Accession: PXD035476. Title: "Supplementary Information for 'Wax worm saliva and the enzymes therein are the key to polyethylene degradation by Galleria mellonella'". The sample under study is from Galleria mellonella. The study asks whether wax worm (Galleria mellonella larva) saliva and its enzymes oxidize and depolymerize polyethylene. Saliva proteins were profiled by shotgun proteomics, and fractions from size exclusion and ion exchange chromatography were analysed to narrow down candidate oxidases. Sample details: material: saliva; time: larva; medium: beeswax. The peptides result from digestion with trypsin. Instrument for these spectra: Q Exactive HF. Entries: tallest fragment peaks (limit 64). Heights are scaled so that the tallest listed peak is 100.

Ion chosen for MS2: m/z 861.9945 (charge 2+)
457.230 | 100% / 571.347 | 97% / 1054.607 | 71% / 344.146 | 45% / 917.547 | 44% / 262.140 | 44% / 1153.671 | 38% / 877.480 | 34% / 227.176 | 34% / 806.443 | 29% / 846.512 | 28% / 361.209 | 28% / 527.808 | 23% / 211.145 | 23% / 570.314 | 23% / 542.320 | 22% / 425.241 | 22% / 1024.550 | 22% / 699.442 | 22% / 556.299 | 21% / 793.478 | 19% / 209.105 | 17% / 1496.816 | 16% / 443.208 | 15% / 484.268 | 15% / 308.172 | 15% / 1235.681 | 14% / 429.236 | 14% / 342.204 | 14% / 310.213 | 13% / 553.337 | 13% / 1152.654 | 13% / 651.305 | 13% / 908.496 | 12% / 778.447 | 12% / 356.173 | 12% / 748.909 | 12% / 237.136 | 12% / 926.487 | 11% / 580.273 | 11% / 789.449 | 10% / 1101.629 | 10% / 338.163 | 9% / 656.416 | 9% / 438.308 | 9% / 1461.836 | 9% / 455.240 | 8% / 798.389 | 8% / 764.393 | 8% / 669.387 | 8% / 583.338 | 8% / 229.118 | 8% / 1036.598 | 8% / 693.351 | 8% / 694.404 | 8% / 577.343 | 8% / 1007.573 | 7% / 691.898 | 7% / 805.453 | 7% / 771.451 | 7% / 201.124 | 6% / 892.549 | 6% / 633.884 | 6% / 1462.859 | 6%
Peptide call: IIDDIVHAFKPLVDK
Match confidence: almost certain
Modifications: none
Explained intensity: 81%
Stretches of unproven order: P11-L12, D14-K15
Ion assignments:
y_2	262.14
y_3	361.21
y_5	571.35
y_6	699.44
y_7	846.51
y_8	917.55
y_9	1054.61
y_9++	527.81
y_10	1153.67
y_10++	577.34
y_11++	633.88
y_13	1496.82
y_13++	748.91
y_14++	805.45
b_2	227.18
b_3	342.20
b_4	457.23
b_5	570.31
b_6	669.39
b_7	806.44
b_8	877.48
b_9	1024.55
b_10	1152.65
y_5-H2O	553.34
y_9-H2O	1036.60
a_4	429.24
a_5	542.32
a_7	778.45
internal ID-CO	201.12
internal HA	209.11
internal PL	211.15
internal ID	229.12
internal VH	237.14
internal VHA	308.17
internal PLV	310.21
internal IDD	344.15
internal HAF	356.17
internal PLVD	425.24
internal KPLV	438.31
internal VHAF	455.24
internal HAFK	484.27